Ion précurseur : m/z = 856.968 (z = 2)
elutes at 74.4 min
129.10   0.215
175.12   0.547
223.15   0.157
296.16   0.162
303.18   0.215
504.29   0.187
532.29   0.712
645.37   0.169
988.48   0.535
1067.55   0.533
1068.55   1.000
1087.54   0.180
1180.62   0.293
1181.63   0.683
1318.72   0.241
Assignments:
175.12,y1
1068.55,y10
1181.63,y11
532.29,b4
645.37,b5
Interpretation: [+42.0106]-KLM[+15.9949]TLHWKGATAAAR, 0.45 or KGVDLLVVNEVGWER, 0.20 or something unlisted, 0.35
Another sequence also explains some of the peaks.

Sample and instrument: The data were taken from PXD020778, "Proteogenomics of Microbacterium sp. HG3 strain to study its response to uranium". In terms of species, the sample is from Microbacterium sp. Sample conditions: strain: HG3. For digestion, trypsin was used. Mass spectrometer: Q Exactive HF.